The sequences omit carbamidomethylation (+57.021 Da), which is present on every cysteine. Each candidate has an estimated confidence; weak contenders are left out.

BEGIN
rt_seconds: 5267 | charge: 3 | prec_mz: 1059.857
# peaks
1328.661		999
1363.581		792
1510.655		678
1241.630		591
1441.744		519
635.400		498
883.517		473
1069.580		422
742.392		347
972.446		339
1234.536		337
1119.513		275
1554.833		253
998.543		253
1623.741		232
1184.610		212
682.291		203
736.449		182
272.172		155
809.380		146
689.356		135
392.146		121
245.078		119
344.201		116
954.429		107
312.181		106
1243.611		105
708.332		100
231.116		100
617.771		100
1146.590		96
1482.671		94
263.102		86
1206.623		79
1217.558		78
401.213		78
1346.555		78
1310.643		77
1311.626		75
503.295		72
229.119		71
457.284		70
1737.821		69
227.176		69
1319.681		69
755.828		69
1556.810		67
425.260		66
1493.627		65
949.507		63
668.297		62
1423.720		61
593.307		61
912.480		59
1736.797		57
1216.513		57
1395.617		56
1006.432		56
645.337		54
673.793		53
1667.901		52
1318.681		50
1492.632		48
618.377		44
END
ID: DILNHDTYFDEFIILSGDADFTPLLHR
Reliability: 99%
Other possibilities: nothing close
Modifications: none
Formula: C146H213N35O45
Share of listed intensity explained: 80%
Cleavages seen: 21 of 26
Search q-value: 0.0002
Neutral mass: 3176.549 Da
Peak identities:
mz,ion
227.176,internal IL
229.119,b(2)
245.078,internal DE
263.102,internal FD
312.181,y(2)
392.146,internal FDE
425.260,y(3)
593.307,b(5)
617.771,b(10)++
618.377,y(5)-NH3
635.400,y(5)
682.291,b(11)++
708.332,b(6)
736.449,y(6)
755.828,b(12)++
809.380,b(7)
883.517,y(7)
954.429,b(8)-H2O
972.446,b(8)
998.543,y(8)
1069.580,y(9)
1119.513,b(9)
1184.610,y(10)
1234.536,b(10)
1241.630,y(11)
1310.643,y(12)-H2O
1311.626,y(12)-NH3
1328.661,y(12)
1346.555,b(11)-NH3
1363.581,b(11)
1423.720,y(13)-H2O
1441.744,y(13)
1492.632,b(12)-H2O
1493.627,b(12)-NH3
1510.655,b(12)
1554.833,y(14)
1623.741,b(13)
1667.901,y(15)

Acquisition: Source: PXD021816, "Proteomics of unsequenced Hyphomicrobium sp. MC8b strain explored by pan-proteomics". Derived from Hyphomicrobium sp. MC8b. Conditions of this sample: strain: MC8b; material: cells; medium: mineral minimal medium; time: exponential phase; genome: PRJEB40967. The protein sample was treated with trypsin for digestion. For these measurements the instrument was Q Exactive HF.